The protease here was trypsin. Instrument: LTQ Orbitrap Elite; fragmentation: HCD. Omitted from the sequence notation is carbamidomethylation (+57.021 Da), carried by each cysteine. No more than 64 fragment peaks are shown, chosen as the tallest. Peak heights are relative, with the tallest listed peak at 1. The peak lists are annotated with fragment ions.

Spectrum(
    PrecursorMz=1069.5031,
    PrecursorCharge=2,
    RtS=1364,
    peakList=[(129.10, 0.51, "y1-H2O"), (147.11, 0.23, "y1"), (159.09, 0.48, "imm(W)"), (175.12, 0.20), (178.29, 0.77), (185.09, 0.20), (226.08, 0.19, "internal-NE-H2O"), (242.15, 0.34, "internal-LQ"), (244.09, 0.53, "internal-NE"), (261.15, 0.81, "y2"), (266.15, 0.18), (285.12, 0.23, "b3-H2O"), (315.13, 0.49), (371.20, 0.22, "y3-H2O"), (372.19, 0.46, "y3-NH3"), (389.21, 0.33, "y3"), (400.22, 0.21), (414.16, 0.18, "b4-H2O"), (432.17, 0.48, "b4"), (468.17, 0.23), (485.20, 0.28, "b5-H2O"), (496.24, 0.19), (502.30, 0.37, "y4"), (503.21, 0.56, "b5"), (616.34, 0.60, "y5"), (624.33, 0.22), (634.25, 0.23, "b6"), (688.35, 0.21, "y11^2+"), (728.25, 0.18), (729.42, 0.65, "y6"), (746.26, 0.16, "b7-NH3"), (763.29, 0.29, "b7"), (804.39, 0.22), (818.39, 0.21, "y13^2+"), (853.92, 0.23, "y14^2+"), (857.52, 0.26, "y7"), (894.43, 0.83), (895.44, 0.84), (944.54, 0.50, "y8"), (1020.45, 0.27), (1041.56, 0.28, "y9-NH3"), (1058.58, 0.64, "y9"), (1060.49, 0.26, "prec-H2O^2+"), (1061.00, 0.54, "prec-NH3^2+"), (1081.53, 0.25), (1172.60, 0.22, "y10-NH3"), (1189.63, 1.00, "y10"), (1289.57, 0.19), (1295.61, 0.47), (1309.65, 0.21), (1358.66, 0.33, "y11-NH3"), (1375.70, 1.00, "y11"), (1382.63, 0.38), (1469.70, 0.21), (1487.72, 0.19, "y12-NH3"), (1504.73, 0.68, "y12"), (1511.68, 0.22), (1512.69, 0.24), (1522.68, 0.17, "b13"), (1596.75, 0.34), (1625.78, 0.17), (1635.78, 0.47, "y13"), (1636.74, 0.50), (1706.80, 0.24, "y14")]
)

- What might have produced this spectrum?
  STNEAMEWMNSKLNLQNK (99%)

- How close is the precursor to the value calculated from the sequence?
  Referenced to the computed m/z of 1069.5039, the error is -0.7 ppm.

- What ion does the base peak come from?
  The identity of the m/z 1189.63 peak is y10: the last 10 residues (MNSKLNLQNK), charge 1+.

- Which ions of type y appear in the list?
  y1, y2, y3, y4, y5, y6, y7, y8, y9, y10, y11, y12, y13 and y14.